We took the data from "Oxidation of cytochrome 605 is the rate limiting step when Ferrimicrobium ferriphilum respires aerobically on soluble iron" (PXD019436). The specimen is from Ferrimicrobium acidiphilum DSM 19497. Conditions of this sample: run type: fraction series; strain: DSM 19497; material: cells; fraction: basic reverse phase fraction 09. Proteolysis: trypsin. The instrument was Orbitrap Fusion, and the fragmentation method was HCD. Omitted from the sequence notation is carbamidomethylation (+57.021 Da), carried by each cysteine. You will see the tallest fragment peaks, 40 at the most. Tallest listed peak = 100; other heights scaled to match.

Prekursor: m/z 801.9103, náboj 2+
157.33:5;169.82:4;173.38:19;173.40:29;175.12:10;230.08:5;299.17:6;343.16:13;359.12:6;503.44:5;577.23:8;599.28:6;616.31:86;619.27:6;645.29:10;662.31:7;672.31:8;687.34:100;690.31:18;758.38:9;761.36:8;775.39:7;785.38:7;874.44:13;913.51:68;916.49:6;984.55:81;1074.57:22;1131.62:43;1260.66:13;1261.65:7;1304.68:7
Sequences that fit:
#1 LGGDEFALLAPQTDR, probability 0.99
Modifications: none
Monoisotopic mass: 1601.8049 Da
Precursor mass error: +0.7 ppm
Order taken from the database: L1-D4, P11-D14
Peaks accounted for: y1 at 175.12, int. GGD at 230.08, b4 at 343.16, int. GGDE at 359.12, y5-NH3 at 599.28, y5 at 616.31, b6 at 619.27, a7 at 662.31, b7-H2O at 672.31, y6 at 687.34, b7 at 690.31, b8-H2O at 785.38, y8 at 913.51, b9 at 916.49, y9 at 984.55, y10 at 1131.62, y11 at 1260.66